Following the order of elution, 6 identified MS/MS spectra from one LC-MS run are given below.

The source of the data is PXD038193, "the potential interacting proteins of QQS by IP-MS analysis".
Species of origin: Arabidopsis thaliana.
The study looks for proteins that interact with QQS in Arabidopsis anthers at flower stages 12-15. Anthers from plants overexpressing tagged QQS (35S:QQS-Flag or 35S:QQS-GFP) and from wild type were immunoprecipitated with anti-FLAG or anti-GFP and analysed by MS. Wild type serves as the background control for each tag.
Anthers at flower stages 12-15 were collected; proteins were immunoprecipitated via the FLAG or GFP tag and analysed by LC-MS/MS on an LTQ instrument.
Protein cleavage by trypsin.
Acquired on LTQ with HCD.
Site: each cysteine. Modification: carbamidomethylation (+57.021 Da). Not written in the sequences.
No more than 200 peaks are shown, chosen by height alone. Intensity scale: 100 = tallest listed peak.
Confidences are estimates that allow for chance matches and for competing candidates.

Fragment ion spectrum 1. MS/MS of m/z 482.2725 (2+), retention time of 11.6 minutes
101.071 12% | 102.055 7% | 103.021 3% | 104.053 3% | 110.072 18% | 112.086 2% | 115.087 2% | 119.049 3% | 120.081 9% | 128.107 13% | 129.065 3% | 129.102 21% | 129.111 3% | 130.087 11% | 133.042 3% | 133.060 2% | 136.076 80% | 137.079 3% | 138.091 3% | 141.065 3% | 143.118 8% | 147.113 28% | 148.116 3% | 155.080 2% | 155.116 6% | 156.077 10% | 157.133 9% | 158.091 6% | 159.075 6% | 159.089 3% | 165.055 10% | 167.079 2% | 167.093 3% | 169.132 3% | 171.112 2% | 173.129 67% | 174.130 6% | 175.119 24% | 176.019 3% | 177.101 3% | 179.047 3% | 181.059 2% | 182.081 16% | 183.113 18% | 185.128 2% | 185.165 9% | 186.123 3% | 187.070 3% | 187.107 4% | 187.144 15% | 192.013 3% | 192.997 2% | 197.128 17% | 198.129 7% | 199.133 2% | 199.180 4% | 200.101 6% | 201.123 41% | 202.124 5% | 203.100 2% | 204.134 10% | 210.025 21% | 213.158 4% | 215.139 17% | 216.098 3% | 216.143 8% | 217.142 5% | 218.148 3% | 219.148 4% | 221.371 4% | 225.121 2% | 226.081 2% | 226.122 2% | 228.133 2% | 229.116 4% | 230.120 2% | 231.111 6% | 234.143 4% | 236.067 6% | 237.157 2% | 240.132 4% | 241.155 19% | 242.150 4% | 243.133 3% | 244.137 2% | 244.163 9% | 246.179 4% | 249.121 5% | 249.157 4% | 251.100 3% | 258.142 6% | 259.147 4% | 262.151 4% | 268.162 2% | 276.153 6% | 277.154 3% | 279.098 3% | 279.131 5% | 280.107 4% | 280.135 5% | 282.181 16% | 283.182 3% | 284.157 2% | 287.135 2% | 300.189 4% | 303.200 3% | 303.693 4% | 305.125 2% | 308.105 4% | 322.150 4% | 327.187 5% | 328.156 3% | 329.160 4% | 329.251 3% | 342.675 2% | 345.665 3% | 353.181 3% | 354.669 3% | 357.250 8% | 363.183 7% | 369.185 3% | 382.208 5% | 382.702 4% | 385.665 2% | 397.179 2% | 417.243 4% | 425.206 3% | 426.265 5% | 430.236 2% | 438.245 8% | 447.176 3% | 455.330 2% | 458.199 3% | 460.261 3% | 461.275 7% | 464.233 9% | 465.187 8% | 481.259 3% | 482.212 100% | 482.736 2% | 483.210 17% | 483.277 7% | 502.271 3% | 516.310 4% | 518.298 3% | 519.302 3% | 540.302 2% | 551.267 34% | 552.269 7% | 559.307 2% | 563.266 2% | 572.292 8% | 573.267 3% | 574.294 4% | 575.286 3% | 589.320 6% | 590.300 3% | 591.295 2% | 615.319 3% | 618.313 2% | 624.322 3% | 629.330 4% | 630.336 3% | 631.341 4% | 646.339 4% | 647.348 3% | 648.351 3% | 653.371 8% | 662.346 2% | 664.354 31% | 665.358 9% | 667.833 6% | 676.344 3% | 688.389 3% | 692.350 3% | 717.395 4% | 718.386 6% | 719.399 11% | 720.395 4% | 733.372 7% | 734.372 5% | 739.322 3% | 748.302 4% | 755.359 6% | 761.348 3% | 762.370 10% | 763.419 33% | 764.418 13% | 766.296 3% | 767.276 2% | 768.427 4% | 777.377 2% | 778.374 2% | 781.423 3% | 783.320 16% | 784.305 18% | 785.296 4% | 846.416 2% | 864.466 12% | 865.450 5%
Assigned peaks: y1 +K at 147.11 | y2 +E at 276.15 | y3 +S at 363.18 | y4 +T at 464.23 | y5 +S at 551.27 | y6 +I at 664.35 | y7 +V at 763.42 | y7++ at 382.21 | y8 +T at 864.47 | b2 +VT at 201.12 | b3 +V at 300.19 | b7 at 688.39 | y1-H2O at 129.10 | y1-NH3 at 130.09 | y2-H2O at 258.14 | y6-H2O at 646.34 | b2-H2O at 183.11 | b3-H2O at 282.18 | a2 at 173.13 | imm. E at 102.06 | y1 isotope at 148.12 | a2 isotope at 174.13 | b2 isotope at 202.12 | b3-H2O isotope at 283.18 | y5 isotope at 552.27 | y6-H2O isotope at 647.35 | y6 isotope at 665.36 | y7 isotope at 764.42
Putative peptide: VTVISTSEK, probability 99%
Monoisotopic mass: 962.5284 Da | Cleavages seen: 8 of 8 | Protein match: Cinnamyl alcohol dehydrogenase 8 (CAD8, Q02972) | Position in protein: 206-214 | Neutral mass: 962.530 Da

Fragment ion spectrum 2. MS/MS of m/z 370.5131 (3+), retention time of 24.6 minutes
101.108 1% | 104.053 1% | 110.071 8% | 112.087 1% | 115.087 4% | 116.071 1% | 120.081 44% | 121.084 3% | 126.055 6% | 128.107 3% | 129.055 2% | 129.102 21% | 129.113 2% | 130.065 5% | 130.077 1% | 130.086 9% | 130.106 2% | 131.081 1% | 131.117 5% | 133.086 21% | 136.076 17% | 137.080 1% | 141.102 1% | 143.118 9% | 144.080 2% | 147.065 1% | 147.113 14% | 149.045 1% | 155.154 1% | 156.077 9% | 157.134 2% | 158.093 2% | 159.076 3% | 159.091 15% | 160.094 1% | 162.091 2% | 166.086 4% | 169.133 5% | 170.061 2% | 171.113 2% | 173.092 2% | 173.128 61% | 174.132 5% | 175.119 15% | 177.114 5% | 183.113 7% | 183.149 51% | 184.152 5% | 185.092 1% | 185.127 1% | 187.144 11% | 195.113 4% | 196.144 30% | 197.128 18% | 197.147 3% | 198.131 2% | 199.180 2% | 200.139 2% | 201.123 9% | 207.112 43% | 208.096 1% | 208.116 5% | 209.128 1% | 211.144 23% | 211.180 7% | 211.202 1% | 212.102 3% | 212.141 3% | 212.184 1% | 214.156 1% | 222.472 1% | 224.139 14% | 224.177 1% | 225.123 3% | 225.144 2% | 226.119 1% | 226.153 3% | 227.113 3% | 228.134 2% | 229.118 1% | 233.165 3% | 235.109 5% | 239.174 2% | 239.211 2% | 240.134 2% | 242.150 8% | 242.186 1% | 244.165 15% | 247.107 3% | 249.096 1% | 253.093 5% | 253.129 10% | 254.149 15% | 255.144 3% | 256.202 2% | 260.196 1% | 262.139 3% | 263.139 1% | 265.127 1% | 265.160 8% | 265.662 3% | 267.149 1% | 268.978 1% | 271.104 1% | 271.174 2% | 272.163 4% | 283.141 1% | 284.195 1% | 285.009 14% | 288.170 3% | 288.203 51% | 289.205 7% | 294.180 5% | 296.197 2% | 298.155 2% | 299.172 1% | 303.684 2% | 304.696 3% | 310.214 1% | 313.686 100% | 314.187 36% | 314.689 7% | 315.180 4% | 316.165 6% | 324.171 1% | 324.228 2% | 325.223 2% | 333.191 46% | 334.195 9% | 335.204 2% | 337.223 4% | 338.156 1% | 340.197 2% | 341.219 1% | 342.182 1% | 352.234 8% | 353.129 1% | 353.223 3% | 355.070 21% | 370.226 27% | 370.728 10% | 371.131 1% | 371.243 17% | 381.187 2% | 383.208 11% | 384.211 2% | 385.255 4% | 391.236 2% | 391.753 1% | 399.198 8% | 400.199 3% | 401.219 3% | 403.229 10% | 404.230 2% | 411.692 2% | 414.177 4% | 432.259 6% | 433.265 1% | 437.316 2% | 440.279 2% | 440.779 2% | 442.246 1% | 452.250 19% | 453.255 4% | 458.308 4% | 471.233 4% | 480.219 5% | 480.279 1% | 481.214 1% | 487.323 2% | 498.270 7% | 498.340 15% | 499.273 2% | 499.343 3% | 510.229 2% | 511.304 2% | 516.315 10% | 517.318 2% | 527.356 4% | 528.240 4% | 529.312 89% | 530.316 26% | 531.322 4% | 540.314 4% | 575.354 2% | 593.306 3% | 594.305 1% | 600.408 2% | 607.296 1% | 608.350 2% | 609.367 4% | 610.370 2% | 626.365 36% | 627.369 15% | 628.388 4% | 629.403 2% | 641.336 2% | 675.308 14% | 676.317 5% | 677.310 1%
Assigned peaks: y1 +K at 147.11 | y2 +D at 262.14 | y3 +H at 399.20 | y4 +E at 528.24 | y5 +F at 675.31 | y5++ at 338.16 | y6++ +F at 411.69 | b2 +SI at 201.12 | y1-H2O at 129.10 | y1-NH3 at 130.09 | y3-H2O at 381.19 | y4-H2O at 510.23 | b2-H2O at 183.11 | a2 at 173.13 | imm. K at 101.11 | imm. H at 110.07 | imm. F at 120.08 | imm. F isotope at 121.08 | a2 isotope at 174.13 | y3 isotope at 400.20 | y5 isotope at 676.32
Putative peptide: SISFFEHDK, probability 99%
Monoisotopic mass: 1108.5189 Da | Cleavages seen: 7 of 8 | Neutral mass: 1108.517 Da

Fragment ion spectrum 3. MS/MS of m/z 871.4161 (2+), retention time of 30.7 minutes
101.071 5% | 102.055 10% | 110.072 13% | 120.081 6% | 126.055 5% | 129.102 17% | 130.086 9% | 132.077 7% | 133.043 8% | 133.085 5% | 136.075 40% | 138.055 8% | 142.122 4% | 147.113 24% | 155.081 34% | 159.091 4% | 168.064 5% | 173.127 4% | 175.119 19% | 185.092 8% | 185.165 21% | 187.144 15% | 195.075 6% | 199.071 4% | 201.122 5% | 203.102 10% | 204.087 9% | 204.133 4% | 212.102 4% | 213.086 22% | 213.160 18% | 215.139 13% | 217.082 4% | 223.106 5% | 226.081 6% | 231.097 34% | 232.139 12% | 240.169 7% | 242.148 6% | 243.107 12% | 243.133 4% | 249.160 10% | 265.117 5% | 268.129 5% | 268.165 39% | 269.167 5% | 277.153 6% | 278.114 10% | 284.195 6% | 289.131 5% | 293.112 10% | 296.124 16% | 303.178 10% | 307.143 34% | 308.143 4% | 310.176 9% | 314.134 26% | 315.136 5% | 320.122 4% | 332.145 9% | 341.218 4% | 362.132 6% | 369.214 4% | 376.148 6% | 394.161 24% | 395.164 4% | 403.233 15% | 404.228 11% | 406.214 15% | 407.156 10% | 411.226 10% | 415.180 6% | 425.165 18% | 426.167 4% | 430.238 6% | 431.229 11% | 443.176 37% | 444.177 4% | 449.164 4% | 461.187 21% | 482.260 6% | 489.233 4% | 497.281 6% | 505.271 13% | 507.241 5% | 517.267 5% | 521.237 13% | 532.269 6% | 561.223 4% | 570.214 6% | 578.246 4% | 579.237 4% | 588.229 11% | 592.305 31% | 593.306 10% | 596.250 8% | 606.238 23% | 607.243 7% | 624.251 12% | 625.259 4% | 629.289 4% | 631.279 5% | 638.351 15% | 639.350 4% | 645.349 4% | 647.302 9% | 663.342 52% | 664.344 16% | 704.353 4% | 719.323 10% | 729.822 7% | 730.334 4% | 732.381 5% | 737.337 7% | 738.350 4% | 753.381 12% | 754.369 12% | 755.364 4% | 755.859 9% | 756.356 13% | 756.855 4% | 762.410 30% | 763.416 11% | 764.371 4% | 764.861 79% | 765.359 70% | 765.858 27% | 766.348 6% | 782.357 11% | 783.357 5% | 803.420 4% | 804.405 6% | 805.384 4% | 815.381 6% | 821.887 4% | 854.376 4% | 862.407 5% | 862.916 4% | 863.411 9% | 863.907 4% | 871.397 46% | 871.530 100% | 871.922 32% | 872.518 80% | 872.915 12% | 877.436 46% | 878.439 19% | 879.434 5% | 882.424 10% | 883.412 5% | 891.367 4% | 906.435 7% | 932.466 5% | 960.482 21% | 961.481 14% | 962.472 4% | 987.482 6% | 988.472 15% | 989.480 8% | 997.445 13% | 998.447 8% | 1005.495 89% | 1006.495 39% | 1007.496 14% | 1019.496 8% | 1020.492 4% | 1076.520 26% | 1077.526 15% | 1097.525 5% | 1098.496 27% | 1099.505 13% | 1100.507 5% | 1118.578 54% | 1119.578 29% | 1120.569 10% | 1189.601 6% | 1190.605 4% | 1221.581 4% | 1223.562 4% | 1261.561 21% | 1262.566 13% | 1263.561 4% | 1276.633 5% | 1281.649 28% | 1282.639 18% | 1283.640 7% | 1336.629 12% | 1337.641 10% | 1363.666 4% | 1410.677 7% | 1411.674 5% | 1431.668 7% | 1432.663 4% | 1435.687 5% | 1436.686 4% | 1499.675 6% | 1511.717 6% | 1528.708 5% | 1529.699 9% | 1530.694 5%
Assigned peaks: y1 +R at 175.12 | y2 +G at 232.14 | y3 +A at 303.18 | y4 +T at 404.23 | y5 +T at 505.27 | y6 +S at 592.31 | y7 +A at 663.34 | y8 +V at 762.41 | y9 +D at 877.44 | y10 +Q at 1005.50 | y11 +I at 1118.58 | y12 +Y at 1281.65 | y13 +E at 1410.68 | b2 +ET at 231.10 | b3 +T at 332.15 | b4 +E at 461.19 | b5 +Y at 624.25 | b6 +I at 737.34 | y10-H2O at 987.48 | y10-NH3 at 988.47 | b2-H2O at 213.09 | b3-H2O at 314.13 | b4-H2O at 443.18 | b5-H2O at 606.24 | b6-H2O at 719.32 | a1 at 102.06 | a2 at 203.10 | p-H2O++ at 862.41 | int. IQ at 242.15 | int. YI-CO at 249.16 | int. EY-CO at 265.12 | int. YI at 277.15 | int. EY at 293.11 | int. TEY-H2O at 376.15 | int. TEY at 394.16 | int. TEYI at 507.24 | imm. Q at 101.07 | imm. Y at 136.08 | b3-H2O isotope at 315.14 | int. TEY isotope at 395.16 | b4-H2O isotope at 444.18 | y6 isotope at 593.31 | b5-H2O isotope at 607.24 | b5 isotope at 625.26 | y7 isotope at 664.34 | y8 isotope at 763.42 | p-H2O++ isotope at 862.92 | p-H2O++ 2nd isotope at 863.41 | p-H2O++ 3rd isotope at 863.91 | y9 isotope at 878.44 | y10-NH3 isotope at 989.48 | y10 isotope at 1006.50 | y10 2nd isotope at 1007.50 | y11 isotope at 1119.58 | y13 isotope at 1411.67
Putative peptide: ETTEYIQDVASTTAGR, probability 99%
Monoisotopic mass: 1740.8166 Da | Cleavages seen: 14 of 15 | Neutral mass: 1740.818 Da
Likely also present: ITPGLYTDENGVATYK, charge 2, m/z 871.44; its peaks: y1 at 147.11 | b2 at 215.14 | y2 at 310.18 | b4 at 369.21 | y3 at 411.23 | y4 at 482.26 | y6 at 638.35

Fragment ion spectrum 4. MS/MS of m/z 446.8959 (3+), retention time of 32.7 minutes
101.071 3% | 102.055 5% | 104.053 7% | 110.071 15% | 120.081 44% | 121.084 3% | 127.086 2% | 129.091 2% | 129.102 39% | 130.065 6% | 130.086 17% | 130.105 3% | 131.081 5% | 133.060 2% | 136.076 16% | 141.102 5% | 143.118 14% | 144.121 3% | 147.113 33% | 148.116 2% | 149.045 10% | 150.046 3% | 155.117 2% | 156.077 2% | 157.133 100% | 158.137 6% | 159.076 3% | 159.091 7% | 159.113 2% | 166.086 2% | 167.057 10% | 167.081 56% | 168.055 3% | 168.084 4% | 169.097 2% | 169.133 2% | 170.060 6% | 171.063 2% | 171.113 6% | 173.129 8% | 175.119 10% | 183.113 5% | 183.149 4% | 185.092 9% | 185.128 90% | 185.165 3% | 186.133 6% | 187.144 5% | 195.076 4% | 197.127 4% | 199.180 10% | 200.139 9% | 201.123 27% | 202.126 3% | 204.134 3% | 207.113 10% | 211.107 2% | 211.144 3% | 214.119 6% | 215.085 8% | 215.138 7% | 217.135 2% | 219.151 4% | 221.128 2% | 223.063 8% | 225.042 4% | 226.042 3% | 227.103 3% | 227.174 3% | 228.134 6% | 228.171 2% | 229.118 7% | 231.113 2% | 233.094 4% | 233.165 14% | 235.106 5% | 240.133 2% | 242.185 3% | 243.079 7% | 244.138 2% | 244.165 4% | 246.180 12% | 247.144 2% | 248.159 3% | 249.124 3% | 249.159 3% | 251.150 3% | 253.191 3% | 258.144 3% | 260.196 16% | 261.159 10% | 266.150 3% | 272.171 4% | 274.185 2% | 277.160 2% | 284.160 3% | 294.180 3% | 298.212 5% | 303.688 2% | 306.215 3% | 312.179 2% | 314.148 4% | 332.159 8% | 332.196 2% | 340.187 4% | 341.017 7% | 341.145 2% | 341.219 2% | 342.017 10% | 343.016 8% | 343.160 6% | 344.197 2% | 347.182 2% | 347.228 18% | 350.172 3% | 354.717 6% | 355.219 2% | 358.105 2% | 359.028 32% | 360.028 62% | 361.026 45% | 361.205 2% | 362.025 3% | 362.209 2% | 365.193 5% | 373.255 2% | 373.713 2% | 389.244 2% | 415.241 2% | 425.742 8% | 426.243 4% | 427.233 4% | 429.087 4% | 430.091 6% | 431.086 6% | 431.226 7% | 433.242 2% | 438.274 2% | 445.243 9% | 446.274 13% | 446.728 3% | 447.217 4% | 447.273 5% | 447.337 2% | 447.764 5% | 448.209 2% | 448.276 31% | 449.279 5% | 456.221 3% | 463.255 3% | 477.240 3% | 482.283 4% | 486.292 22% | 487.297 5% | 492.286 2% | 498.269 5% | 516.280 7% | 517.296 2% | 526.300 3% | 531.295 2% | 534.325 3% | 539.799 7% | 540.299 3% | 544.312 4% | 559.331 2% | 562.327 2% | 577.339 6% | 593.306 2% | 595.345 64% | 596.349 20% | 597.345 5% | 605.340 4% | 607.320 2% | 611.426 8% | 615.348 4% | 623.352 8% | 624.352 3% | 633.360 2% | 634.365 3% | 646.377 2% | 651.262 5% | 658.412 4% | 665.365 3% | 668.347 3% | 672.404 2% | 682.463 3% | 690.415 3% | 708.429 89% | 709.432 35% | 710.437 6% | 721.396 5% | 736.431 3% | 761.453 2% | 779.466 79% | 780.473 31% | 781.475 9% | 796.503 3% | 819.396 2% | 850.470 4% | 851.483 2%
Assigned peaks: y1 +K at 147.11 | y2 +L at 260.20 | y4 +PE at 486.29 | y5 +H at 623.35 | y5++ at 312.18 | y6 +L at 736.43 | y7 +N at 850.47 | y7++ at 425.74 | y8++ +L at 482.28 | y9++ +D at 539.80 | y1-H2O at 129.10 | y1-NH3 at 130.09 | y2-H2O at 242.19 | y5-H2O at 605.34 | b2-H2O at 243.08 | b3-H2O at 358.11 | a1 at 102.06 | a2 at 233.09 | imm. M at 104.05 | imm. H at 110.07 | y1-H2O isotope at 130.11 | y1 isotope at 148.12 | y7++ isotope at 426.24 | y4 isotope at 487.30 | y9++ isotope at 540.30 | y5 isotope at 624.35
Putative peptide: EMDLNLHPELK, probability 90%
Monoisotopic mass: 1337.6649 Da | Cleavages seen: 8 of 10 | Neutral mass: 1337.666 Da

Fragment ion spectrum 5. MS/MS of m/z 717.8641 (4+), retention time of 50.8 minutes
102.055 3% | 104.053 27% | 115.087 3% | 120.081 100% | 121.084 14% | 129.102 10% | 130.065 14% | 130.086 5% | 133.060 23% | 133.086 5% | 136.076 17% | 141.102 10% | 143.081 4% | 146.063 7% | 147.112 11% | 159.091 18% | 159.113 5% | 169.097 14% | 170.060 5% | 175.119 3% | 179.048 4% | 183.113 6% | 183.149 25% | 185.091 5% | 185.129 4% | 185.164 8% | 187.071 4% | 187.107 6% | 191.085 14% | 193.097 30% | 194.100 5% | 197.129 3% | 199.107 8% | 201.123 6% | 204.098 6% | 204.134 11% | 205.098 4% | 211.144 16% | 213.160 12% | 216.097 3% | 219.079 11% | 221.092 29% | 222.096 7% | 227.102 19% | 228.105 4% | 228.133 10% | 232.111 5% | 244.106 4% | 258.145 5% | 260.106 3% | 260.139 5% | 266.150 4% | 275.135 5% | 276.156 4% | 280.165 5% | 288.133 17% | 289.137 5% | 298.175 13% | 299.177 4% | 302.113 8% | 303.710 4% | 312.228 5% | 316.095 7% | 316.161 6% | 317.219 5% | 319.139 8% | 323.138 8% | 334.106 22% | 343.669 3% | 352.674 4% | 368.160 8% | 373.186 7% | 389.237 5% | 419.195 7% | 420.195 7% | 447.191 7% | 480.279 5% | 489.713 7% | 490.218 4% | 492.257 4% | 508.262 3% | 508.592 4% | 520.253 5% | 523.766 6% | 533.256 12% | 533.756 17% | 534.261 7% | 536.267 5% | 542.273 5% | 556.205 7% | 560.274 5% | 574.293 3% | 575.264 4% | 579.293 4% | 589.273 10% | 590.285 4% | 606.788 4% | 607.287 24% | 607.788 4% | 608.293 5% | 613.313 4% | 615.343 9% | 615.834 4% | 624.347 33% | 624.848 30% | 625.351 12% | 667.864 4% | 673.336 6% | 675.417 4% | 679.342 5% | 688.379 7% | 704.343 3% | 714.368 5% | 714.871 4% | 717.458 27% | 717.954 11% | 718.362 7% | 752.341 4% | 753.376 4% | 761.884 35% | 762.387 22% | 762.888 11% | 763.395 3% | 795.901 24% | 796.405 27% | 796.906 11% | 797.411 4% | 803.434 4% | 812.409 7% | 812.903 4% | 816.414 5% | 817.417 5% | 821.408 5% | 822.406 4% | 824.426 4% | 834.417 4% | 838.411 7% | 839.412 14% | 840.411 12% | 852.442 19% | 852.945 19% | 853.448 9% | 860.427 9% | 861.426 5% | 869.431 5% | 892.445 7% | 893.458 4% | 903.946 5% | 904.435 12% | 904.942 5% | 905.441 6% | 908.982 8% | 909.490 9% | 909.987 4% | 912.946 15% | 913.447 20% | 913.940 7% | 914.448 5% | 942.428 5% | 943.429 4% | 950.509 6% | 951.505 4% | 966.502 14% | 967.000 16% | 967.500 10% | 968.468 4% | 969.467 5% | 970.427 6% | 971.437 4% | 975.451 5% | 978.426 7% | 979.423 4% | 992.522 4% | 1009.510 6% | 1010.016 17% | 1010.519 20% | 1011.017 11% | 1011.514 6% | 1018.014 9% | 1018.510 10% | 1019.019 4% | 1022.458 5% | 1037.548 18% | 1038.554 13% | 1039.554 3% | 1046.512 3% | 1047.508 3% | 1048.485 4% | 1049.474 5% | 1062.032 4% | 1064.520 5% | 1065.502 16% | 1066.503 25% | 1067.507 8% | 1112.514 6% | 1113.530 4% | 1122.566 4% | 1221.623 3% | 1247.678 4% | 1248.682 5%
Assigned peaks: y1 +K at 147.11 | y2 +G at 204.13 | y3 +L at 317.22 | y3++ at 159.11 | y4 +Y at 480.28 | y7 +HNE at 860.43 | y8 +D at 975.45 | y9 +H at 1112.51 | y13++ at 761.88 | y13+++ at 508.26 | y14++ +T at 812.41 | y15++ +N at 869.43 | y16++ +S at 912.95 | y18++ +PI at 1018.01 | b3 +AGV at 228.13 | b9 at 834.42 | y1-H2O at 129.10 | y1-NH3 at 130.09 | y2-NH3 at 187.11 | y13-NH3++ at 753.38 | y16-H2O++ at 903.95 | y16-NH3++ at 904.44 | y18-NH3++ at 1009.51 | b10-H2O at 913.45 | int. SPI-H2O at 280.17 | int. SPI at 298.18 | int. PAFG at 373.19 | int. PAFGF at 520.25 | int. PAFGFS at 607.29 | imm. E at 102.06 | imm. F at 120.08 | imm. Y at 136.08 | imm. F isotope at 121.08 | int. SPI isotope at 299.18 | y13+++ isotope at 508.59 | int. PAFGFS isotope at 608.29 | y13++ isotope at 762.39 | y13++ 2nd isotope at 762.89 | y13++ 3rd isotope at 763.40 | y7 isotope at 861.43 | y16-NH3++ isotope at 904.94 | y16-NH3++ 2nd isotope at 905.44 | b10-H2O isotope at 914.45 | y18++ isotope at 1018.51 | y18++ 2nd isotope at 1019.02
Putative peptide: AGVPAFGFSPISNTPSLLHDHNEYLGK, probability 90%
Monoisotopic mass: 2867.4242 Da | Cleavages seen: 13 of 26 | Neutral mass: 2867.427 Da

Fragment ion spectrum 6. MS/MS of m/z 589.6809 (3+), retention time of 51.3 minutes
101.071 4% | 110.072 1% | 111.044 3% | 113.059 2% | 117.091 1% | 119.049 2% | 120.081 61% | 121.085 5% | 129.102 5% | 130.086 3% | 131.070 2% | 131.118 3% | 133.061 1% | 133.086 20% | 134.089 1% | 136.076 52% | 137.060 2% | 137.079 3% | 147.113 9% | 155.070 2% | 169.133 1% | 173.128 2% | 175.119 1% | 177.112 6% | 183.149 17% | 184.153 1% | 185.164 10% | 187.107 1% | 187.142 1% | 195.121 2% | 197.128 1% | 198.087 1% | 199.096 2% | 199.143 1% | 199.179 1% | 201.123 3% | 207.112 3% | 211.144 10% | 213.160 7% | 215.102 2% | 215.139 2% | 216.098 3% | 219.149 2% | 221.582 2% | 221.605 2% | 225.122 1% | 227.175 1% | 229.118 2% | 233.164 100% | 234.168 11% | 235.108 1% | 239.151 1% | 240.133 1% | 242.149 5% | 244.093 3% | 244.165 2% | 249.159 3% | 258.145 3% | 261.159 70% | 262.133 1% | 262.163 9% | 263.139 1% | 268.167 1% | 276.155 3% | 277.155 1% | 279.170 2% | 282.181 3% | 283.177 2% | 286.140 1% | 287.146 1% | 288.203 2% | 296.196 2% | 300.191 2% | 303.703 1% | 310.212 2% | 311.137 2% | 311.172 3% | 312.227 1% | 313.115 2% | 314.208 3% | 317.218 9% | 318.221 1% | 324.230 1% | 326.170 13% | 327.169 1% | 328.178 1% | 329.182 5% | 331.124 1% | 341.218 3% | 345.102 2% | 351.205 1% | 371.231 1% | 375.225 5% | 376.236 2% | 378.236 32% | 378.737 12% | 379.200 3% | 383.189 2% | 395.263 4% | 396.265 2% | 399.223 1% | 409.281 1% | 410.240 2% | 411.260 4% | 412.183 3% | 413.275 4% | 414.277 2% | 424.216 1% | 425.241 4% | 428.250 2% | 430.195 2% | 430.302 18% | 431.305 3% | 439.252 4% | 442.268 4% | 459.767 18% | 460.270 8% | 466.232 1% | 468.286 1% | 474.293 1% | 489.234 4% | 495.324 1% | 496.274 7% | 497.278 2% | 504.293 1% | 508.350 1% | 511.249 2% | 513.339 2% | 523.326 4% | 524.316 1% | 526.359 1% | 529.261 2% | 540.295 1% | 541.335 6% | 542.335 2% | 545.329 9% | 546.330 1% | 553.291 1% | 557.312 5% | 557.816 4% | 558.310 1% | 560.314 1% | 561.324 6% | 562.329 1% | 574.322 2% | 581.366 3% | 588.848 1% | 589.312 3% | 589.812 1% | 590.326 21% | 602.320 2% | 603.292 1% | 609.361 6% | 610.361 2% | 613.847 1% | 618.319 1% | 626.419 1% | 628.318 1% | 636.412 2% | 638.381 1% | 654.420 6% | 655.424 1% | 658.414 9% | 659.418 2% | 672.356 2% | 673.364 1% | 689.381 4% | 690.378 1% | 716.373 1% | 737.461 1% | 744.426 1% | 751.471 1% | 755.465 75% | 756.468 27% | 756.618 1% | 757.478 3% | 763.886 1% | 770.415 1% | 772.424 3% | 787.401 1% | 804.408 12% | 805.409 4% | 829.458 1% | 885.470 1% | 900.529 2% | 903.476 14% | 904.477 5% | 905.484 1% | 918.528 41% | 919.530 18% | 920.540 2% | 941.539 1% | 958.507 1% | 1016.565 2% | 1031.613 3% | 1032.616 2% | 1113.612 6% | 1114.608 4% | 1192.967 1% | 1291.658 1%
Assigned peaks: y1 +K at 147.11 | y2 +E at 276.16 | y3 +V at 375.23 | y4 +V at 474.29 | y5 +S at 561.32 | y6 +Q at 689.38 | y7 +D at 804.41 | y8 +V at 903.48 | y9 +I at 1016.57 | y10 +P at 1113.61 | y10++ at 557.31 | y11++ +I at 613.85 | b2 +VL at 213.16 | b3 +Q at 341.22 | b4 +S at 428.25 | b5 +L at 541.34 | b6 +I at 654.42 | b7 +P at 751.47 | y1-H2O at 129.10 | y1-NH3 at 130.09 | y2-H2O at 258.15 | y6-NH3 at 672.36 | y8-H2O at 885.47 | b4-H2O at 410.24 | b5-H2O at 523.33 | b6-H2O at 636.41 | a2 at 185.16 | a5 at 513.34 | a6 at 626.42 | imm. Q at 101.07 | b5 isotope at 542.34 | y10++ isotope at 557.82 | y5 isotope at 562.33 | b6 isotope at 655.42 | y6-NH3 isotope at 673.36 | y6 isotope at 690.38 | y7 isotope at 805.41 | y8 isotope at 904.48 | y8 2nd isotope at 905.48 | y10 isotope at 1114.61
Putative peptide: VLQSLIPIVDQSVVEK, probability 90%
Monoisotopic mass: 1766.0190 Da | Cleavages seen: 14 of 15 | Neutral mass: 1766.021 Da